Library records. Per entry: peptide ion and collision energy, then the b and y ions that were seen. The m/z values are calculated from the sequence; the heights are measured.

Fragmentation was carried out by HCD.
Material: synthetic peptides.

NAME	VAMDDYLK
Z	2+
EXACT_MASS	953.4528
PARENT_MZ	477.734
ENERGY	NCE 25
| m/z | Abund | ion |
| :-: | :-: | :-: |
| 147.113 | 3 | y1 |
| 171.113 | 40 | b2 |
| 260.197 | 2 | y2 |
| 392.681 | 5 | y6²⁺ |
| 423.260 | 3 | y3 |
| 428.199 | 2 | y7²⁺ |
| 538.287 | 6 | y4 |
| 653.314 | 19 | y5 |
| 784.355 | 100 | y6 |
| 855.392 | 64 | y7 |

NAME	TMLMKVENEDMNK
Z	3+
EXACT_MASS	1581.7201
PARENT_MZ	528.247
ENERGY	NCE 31
| m/z | Abund | ion |
| :-: | :-: | :-: |
| 147.113 | 18 | y1 |
| 233.095 | 49 | b2 |
| 261.156 | 18 | y2 |
| 346.180 | 7 | b3 |
| 392.196 | 22 | y3 |
| 507.223 | 14 | y4 |
| 553.761 | 73 | y9²⁺ |
| 619.281 | 60 | y10²⁺ |
| 636.266 | 7 | y5 |
| 675.823 | 100 | y11²⁺ |
| 741.344 | 23 | y12²⁺ |
| 750.309 | 19 | y6 |
| 879.351 | 45 | y7 |
| 978.420 | 58 | y8 |
| 1106.515 | 21 | y9 |
| 1237.555 | 5 | y10 |

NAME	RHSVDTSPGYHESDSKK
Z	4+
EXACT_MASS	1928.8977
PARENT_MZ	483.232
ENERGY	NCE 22
| m/z | Abund | ion |
| :-: | :-: | :-: |
| 147.113 | 12 | y1 |
| 147.587 | 3 | b2²⁺ |
| 191.103 | 8 | b3²⁺ |
| 240.638 | 31 | b4²⁺ |
| 294.167 | 8 | b2 |
| 298.151 | 41 | b5²⁺ |
| 347.174 | 1 | y6²⁺ |
| 348.675 | 21 | b6²⁺ |
| 362.240 | 11 | y3 |
| 381.199 | 11 | b3 |
| 383.184 | 52 | y10³⁺ |
| 392.191 | 27 | b7²⁺ |
| 412.195 | 6 | y11³⁺ |
| 413.195 | 7 | b11³⁺ |
| 415.704 | 5 | y7²⁺ |
| 445.877 | 2 | y12³⁺ |
| 456.209 | 6 | b12³⁺ |
| 469.228 | 4 | b9²⁺ |
| 480.268 | 6 | b4 |
| 497.235 | 1 | y8²⁺ |
| 517.242 | 1 | y14³⁺ |
| 523.562 | 11 | b14³⁺ |
| 525.746 | 5 | y9²⁺ |
| 546.253 | 2 | y15³⁺ |
| 550.760 | 2 | b10²⁺ |
| 564.299 | 4 | y5 |
| 574.273 | 100 | y10²⁺ |
| 595.295 | 12 | b5 |
| 617.789 | 21 | y11²⁺ |
| 619.289 | 2 | b11²⁺ |
| 668.312 | 27 | y12²⁺ |
| 693.341 | 5 | y6 |
| 696.342 | 5 | b6 |
| 725.826 | 61 | y13²⁺ |
| 727.326 | 2 | b13²⁺ |
| 775.360 | 3 | y14²⁺ |
| 783.374 | 8 | b7 |
| 784.840 | 2 | b14²⁺ |
| 828.356 | 4 | b15²⁺ |
| 830.400 | 2 | y7 |

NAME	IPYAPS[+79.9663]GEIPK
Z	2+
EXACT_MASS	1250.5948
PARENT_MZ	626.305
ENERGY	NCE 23
| m/z | Abund | ion |
| :-: | :-: | :-: |
| 147.113 | 2 | y1 |
| 211.144 | 11 | b2 |
| 244.166 | 28 | y2 |
| 357.250 | 5 | y3 |
| 374.207 | 8 | b3 |
| 404.186 | 6 | y7²⁺ |
| 445.245 | 18 | b4 |
| 543.314 | 4 | y5 |
| 569.763 | 100 | y10²⁺ |
| 807.365 | 21 | y7 |
| 878.402 | 9 | y8 |
| 895.360 | 5 | b8 |
| 1008.444 | 17 | b9 |
| 1041.465 | 17 | y9 |
| 1138.518 | 5 | y10 |

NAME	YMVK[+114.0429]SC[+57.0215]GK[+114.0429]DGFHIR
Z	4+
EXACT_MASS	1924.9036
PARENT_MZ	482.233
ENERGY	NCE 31
| m/z | Abund | ion |
| :-: | :-: | :-: |
| 175.119 | 28 | y1 |
| 213.135 | 16 | y3²⁺ |
| 286.669 | 3 | y4²⁺ |
| 288.203 | 24 | y2 |
| 295.111 | 39 | b2 |
| 315.180 | 26 | y5²⁺ |
| 329.510 | 2 | y7³⁺ |
| 362.178 | 2 | b5²⁺ |
| 372.693 | 8 | y6²⁺ |
| 394.180 | 4 | b3 |
| 401.861 | 5 | y9³⁺ |
| 425.262 | 36 | y3 |
| 430.872 | 5 | y10³⁺ |
| 493.762 | 15 | y7²⁺ |
| 511.584 | 27 | y11³⁺ |
| 522.273 | 36 | y8²⁺ |
| 544.607 | 70 | y12³⁺ |
| 572.330 | 9 | y4 |
| 588.287 | 14 | y13³⁺ |
| 602.288 | 29 | y9²⁺ |
| 629.352 | 42 | y5 |
| 636.317 | 2 | b4 |
| 645.804 | 100 | y10²⁺ |
| 744.379 | 50 | y6 |
| 766.873 | 53 | y11²⁺ |
| 816.407 | 8 | y12²⁺ |
| 986.517 | 2 | y7 |
| 1043.538 | 12 | y8 |
| 1203.569 | 3 | y9 |
| 1290.601 | 3 | y10 |